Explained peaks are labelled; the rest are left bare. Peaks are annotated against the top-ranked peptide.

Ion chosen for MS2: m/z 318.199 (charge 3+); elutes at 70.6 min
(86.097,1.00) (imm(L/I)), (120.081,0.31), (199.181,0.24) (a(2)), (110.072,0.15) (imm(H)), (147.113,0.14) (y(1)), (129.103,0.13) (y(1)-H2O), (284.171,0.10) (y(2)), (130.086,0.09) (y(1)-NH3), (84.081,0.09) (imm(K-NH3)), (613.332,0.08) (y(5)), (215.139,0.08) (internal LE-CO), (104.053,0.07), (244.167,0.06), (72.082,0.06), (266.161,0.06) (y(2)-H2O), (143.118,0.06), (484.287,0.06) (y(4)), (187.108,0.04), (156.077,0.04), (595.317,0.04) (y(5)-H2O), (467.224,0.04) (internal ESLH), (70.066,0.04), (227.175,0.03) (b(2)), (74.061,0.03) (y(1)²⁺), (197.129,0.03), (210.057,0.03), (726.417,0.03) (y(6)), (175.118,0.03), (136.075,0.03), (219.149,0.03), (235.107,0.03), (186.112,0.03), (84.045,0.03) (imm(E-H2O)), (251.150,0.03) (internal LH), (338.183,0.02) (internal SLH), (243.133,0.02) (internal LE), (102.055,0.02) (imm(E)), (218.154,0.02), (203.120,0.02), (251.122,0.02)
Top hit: LLLESLHK
Confidence in the match: high, 99%
Alternatives: none found
Modifications: none
Elemental formula: C44H77N11O12
Monoisotopic mass: 951.5753 Da
Explained intensity: 73%
Cleavages seen: 5 of 7
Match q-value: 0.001
Source protein: WW domain-containing protein ZK1098.1 (prp-40, P34600)
Organism: Caenorhabditis elegans
Neutral mass: 951.575 Da
Order taken from the database: S5-L6

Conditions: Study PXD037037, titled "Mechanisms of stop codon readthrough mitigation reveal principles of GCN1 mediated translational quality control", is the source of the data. The study's record names Caenorhabditis elegans and Homo sapiens. The study examines how metazoan cells clear proteins made by stop codon readthrough into the 3′UTR, involving the BAG6 chaperone complex and the ribosome collision sensor GCN1. Proteomics covers affinity pull-downs (GFP-Trap interactome and mRNA pull-down of a YFP reporter) from C. elegans and samples from human HEK293 cells. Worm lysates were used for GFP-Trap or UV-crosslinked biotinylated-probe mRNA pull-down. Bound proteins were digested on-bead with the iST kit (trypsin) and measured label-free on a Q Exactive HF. Protease for the digest: trypsin. Instrument and fragmentation method: Q Exactive HF, HCD.